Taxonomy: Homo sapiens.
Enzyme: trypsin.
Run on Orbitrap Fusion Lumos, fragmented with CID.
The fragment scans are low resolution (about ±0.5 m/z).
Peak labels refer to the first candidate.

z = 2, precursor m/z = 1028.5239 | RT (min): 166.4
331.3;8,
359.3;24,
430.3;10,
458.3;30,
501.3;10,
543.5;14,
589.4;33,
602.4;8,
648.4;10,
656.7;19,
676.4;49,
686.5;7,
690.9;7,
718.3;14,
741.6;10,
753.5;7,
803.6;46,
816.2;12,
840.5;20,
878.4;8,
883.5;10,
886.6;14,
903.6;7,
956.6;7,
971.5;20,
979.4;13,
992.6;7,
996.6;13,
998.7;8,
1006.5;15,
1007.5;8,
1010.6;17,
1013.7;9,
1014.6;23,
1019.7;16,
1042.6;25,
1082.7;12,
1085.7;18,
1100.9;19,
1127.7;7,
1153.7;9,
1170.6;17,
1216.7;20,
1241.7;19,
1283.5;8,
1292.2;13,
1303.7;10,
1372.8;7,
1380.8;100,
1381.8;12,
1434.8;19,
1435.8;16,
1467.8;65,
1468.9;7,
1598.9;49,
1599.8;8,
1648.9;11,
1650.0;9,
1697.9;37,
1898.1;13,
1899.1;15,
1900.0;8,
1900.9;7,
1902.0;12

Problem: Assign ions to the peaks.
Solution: {"a1": 331.3, "b1": 359.3, "a2": 430.3, "b2": 458.3, "b3": 589.4, "a4 or y6-H2O": 648.4, "b4": 676.4, "y13 2+": 690.9, "y7": 753.5, "y8": 840.5, "b6": 886.6, "y9": 971.5, "b7-H2O": 996.6, "b7": 1014.6, "parent-H2O 2+": 1019.7, "y10": 1042.6, "b8": 1085.7, "y11-NH3": 1153.7, "y11": 1170.6, "b9": 1216.7, "b10": 1303.7, "b11-H2O": 1372.8, "y13": 1380.8, "y13 13C": 1381.8, "y14": 1467.8, "y14 13C": 1468.9, "y15": 1598.9, "y15 13C": 1599.8, "y16": 1697.9}

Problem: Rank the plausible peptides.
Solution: [TMT6plex]-EVMSPLQAMSSYTVAGR
Conf.: near certain
Alternatives: nothing close

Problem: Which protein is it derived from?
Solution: Neurolysin, mitochondrial (NLN, Q9BYT8), residues 29 to 45.

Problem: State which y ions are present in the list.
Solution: y7, y8, y9, y10, y11, y13, y14, y15 and y16.